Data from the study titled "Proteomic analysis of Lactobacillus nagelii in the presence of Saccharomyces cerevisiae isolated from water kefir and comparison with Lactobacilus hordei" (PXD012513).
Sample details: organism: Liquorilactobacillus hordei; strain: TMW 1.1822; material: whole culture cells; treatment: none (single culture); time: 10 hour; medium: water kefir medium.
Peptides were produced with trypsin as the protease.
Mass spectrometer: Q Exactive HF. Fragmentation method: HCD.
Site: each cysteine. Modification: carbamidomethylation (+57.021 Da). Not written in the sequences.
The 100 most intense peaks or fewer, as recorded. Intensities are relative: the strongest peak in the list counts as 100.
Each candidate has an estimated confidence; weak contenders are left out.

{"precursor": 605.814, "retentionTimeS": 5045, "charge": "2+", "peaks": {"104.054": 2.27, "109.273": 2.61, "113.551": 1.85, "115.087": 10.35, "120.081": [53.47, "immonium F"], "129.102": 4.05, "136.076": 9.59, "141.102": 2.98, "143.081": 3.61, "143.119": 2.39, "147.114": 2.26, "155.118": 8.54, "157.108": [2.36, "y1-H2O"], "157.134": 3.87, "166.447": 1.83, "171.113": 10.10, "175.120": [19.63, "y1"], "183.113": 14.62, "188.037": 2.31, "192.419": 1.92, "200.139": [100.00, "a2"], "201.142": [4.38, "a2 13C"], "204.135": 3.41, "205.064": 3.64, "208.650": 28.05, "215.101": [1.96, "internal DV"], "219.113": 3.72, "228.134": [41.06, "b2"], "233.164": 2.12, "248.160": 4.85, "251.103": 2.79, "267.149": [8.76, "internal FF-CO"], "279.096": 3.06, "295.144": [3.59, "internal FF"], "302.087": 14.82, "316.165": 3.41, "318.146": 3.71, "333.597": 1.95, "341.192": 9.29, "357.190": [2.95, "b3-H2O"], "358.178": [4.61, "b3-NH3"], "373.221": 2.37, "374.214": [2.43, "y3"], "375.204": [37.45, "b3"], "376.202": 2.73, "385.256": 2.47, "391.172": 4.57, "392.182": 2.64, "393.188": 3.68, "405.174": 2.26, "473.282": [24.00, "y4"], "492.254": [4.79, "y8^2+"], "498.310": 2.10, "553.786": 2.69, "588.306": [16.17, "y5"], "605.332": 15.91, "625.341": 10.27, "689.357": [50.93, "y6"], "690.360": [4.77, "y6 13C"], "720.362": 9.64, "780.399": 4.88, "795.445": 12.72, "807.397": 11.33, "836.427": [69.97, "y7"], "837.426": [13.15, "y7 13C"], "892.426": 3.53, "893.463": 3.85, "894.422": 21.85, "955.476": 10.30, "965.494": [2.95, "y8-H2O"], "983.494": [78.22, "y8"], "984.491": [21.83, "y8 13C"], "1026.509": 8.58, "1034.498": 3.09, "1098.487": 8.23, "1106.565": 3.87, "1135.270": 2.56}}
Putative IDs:
1) NLFFTDVQAR [firm]
Modified residues: none
Chemical formula: C55H83N15O16
Bonds covered: 7 of 9
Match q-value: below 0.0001